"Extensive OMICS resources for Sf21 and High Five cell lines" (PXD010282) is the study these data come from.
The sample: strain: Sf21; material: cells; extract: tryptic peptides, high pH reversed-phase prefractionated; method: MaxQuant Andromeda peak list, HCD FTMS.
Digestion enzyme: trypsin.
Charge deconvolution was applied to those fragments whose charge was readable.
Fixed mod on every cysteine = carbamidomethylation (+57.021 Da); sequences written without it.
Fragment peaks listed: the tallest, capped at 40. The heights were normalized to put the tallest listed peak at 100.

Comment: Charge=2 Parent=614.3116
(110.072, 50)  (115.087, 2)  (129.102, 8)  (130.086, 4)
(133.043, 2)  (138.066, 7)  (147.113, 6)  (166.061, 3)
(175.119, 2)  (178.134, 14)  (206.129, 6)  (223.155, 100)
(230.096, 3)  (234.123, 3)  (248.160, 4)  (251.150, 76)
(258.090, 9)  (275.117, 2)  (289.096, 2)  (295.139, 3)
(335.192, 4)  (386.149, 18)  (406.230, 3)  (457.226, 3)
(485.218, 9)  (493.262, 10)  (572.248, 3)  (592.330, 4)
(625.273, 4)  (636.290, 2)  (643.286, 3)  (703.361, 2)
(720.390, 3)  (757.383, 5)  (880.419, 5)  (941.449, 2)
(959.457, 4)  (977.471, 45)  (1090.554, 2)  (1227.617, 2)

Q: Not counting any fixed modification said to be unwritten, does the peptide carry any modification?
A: Nope.

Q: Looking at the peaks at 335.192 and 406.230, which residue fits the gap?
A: Difference 71.038, in line with alanine (A) (residue mass 71.037).

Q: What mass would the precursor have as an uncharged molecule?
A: The value is 1226.609 Da, the product of (m/z − 1.00728) and 2.

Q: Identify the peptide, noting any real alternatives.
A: {"HLPCQVSASTK": 0.99}

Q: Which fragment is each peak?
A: 110.072 is imm H, 129.102 is y1-H2O, 130.086 is y1-NH3, 133.043 is imm C(cam), 147.113 is y1, 223.155 is a2, 230.096 is internal-PC-CO, 248.160 is y2, 251.150 is b2, 258.090 is internal-PC, 289.096 is internal-CQ, 335.192 is y3, 386.149 is internal-PCQ, 406.230 is y4, 485.218 is internal-PCQV, 493.262 is y5, 572.248 is internal-PCQVS, 592.330 is y6, 636.290 is b5, 643.286 is internal-PCQVSA, 703.361 is y7-NH3, 720.390 is y7, 880.419 is y8, 959.457 is y9-H2O, 977.471 is y9, 1090.554 is y10, 1227.617 is prec

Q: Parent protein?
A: Mediator of RNA polymerase II transcription subunit 25 (LOC118277503, A0A9R0DG77, Spodoptera frugiperda), residues 365 to 375 (not unique: other genes encoding it, 2).

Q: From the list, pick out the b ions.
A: b2 and b5.